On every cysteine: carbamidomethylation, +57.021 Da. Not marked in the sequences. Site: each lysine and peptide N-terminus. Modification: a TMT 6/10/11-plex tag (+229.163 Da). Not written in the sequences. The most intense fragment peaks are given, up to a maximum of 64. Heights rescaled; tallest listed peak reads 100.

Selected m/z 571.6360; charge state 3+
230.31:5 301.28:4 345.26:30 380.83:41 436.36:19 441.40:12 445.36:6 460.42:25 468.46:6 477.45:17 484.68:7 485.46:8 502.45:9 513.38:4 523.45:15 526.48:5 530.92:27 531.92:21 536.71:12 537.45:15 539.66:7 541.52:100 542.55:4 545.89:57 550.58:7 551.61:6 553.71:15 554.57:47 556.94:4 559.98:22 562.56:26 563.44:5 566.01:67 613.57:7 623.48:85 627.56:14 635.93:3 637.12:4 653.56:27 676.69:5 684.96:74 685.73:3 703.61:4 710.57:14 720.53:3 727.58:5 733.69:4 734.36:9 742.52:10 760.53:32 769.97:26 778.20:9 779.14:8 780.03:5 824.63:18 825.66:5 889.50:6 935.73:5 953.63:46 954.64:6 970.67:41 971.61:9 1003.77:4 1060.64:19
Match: PNIVGNEHYDVAR 0.99
PTMs: only the fixed ones; Molecular formula: C72[13C]4H118N21[15N]O23; Calculated monoisotopic mass: 1711.8845 Da; Precursor mass error: +1.0 ppm; Share of listed intensity explained: 66%; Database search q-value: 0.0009; Neutral mass: 1711.886 Da; Peptide ends: one end was not made by the enzyme; Stretches of unproven order: P1-N2
Assigned peaks:
230.31 5 unknown
301.28 4 unknown
345.26 30 y3
380.83 41 y6++
436.36 19 y7-H2O++
441.40 12 b2
445.36 6 y7++
460.42 25 y4
468.46 6 b7-H2O++
477.45 17 b7++
484.68 7 unknown
485.46 8 unknown
502.45 9 y8++
513.38 4 unknown
523.45 15 unknown
526.48 5 a3
530.92 27 y9++
531.92 21 unknown
536.71 12 unknown
537.45 15 unknown
539.66 7 unknown
541.52 100 unknown
542.55 4 unknown
545.89 57 b8++
550.58 7 unknown
551.61 6 unknown
553.71 15 unknown
554.57 47 b3
556.94 4 unknown
559.98 22 unknown
562.56 26 unknown
563.44 5 unknown
566.01 67 prec-H2O+++
613.57 7 unknown
623.48 85 y5
627.56 14 b9++
635.93 3 unknown
637.12 4 y11++
653.56 27 b4
676.69 5 unknown
684.96 74 b10++
685.73 3 unknown
703.61 4 unknown
710.57 14 b5
720.53 3 unknown
727.58 5 unknown
733.69 4 unknown
734.36 9 b11++
742.52 10 y6-H2O
760.53 32 y6
769.97 26 b12++
778.20 9 unknown
779.14 8 unknown
780.03 5 unknown
824.63 18 b6
825.66 5 b6 13C
889.50 6 y7
935.73 5 b7-H2O
953.63 46 b7
954.64 6 b7 13C
970.67 41 unknown
971.61 9 unknown
1003.77 4 unknown
1060.64 19 y9

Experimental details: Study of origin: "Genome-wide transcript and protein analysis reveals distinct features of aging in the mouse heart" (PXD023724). The origin of the sample is Mus musculus. Sample details: strain: Diversity Outbred; material: heart; mixed in run: 10 mice of ages 6, 12 and 18 months, both sexes. Enzyme: trypsin. For these measurements the instrument was Orbitrap Fusion and fragmentation was done by CID. Low-resolution MS/MS; allow 0.5 m/z on fragment masses.